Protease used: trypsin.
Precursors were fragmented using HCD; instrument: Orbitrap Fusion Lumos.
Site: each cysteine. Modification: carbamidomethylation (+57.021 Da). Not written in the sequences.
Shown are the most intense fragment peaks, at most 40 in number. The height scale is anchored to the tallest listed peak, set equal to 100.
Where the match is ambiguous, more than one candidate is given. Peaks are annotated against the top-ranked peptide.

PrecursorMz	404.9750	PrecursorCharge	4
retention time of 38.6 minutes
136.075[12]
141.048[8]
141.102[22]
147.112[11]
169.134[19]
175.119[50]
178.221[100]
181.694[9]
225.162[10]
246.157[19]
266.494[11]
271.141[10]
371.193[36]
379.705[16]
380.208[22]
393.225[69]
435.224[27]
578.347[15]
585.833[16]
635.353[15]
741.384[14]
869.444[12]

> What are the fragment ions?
{"393.23": "y_3", "175.12": "y_1", "371.19": "b_7++", "435.22": "b_8++", "246.16": "y_2", "169.13": "a_2", "635.35": "y_4", "741.38": "b_7", "869.44": "b_8", "271.14": "GVN internal"}

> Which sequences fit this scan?
PVHHGVNQLK(+114.04)FAR
Assignment confidence: high

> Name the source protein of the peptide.
Large ribosomal subunit protein eL15 (RPL15, P61313), residues 84 to 96.